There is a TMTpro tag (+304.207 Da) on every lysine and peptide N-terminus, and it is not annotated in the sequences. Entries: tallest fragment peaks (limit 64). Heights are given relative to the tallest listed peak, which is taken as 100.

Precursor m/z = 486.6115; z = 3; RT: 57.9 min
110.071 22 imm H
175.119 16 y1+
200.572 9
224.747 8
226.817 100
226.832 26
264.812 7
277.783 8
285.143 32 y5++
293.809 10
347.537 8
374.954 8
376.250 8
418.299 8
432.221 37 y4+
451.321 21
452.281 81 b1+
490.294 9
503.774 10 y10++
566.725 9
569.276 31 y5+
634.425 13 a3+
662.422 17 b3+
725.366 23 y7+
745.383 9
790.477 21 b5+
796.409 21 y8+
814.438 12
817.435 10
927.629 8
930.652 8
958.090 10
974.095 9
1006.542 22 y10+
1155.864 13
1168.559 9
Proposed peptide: FPLAGVHGAER [0.99]
Modified residues: only the fixed ones; Molecular formula: C60[13C]7H105N17[15N]2O17; Theoretical neutral mass: 1456.8111 Da; Error: +1.1 ppm; Cleavages seen: 7 of 10; Observed mass: 1456.813 Da; Stretches of unproven order: P2-L3, G8-E10

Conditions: The protease used was trypsin. Instrument of acquisition: Orbitrap Fusion Lumos.